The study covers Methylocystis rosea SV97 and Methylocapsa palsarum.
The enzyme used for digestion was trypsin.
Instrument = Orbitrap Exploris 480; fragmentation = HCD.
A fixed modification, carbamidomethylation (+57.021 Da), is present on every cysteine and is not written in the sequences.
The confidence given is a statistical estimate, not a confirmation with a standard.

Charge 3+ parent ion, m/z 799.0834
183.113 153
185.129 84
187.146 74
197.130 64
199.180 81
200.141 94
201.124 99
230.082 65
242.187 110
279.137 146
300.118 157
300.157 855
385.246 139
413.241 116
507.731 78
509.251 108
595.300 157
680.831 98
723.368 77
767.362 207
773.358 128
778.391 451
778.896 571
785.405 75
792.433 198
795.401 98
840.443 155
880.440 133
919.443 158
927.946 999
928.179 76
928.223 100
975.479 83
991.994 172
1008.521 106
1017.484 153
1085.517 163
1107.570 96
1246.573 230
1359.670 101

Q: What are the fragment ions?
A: b2 (185.129), int(PV) (197.130), int(LK) (242.187), int(PSD) (300.118), b3 (300.157), a4 (385.246), b4 (413.241), y8²⁺ (509.251), y4 (595.300), y6 (767.362), y13²⁺ (778.391), y13²⁺ M+1 (778.896), b8 (840.443), y7 (880.440), y16-NH3²⁺ (919.443), y16²⁺ (927.946), y17²⁺ (991.994), y8 (1017.484), y10 (1246.573), y11 (1359.670)

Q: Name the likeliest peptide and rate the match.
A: AIDLKPSDPVINDHLGDAYWR
Probability: 90%
Alternatives: none